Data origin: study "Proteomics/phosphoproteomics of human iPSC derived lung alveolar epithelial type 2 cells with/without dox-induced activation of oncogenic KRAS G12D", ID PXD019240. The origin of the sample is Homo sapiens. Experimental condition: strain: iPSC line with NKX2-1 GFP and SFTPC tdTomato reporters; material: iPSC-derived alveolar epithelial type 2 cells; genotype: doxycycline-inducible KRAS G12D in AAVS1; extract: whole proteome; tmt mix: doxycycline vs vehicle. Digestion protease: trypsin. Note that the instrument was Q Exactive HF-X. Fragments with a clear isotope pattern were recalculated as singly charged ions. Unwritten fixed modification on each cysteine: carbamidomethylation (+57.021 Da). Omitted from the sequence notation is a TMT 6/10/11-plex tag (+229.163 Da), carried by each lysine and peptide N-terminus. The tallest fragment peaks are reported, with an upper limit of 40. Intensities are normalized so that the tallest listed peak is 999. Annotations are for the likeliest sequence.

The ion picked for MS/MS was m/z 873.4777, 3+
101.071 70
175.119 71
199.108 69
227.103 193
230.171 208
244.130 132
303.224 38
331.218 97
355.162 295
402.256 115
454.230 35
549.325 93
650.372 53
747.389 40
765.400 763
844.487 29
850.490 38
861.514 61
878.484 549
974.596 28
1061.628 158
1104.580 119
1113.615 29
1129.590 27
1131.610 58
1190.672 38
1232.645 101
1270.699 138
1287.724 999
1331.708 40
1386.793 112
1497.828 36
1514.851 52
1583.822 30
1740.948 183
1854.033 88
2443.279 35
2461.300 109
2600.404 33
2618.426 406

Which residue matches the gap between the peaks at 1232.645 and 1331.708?
The residue mass of valine (V) is 99.068, which matches the gap of 99.063.

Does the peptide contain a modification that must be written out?
No.

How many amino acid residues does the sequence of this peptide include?
19 residues.

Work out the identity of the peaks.
1287.72 (y9+); 765.40 (b5+); 878.48 (b6+); 2618.43 (precursor+); 355.16 (internal PEQ); 230.17 (cleaved tag); 227.10 (internal PE); 1740.95 (y13+); 1061.63 (y7+); 1270.70 (y9-NH3+); 1104.58 (b8+); 402.26 (b2+); 1386.79 (y10+); 1232.65 (b9+); 331.22 (b1+); 549.33 (b3+); 1854.03 (y14+); 175.12 (y1+); 101.07 (immonium Q); 199.11 (internal PE-CO); 861.51 (y5+); 650.37 (b4+); 1514.85 (y11+); 1331.71 (b10+); 747.39 (b5-H2O+); 1190.67 (y8+); 303.22 (a1+); 850.49 (a6+); 1497.83 (y11-NH3+); 454.23 (internal PEQV); 844.49 (y5-NH3+); 974.60 (y6+)

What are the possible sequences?
TAFTDLPEQVPESISNQKR (99%)

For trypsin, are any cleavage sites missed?
1 in total, after K18.

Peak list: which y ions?
y1, y5, y6, y7, y8, y9, y10, y11, y13 and y14.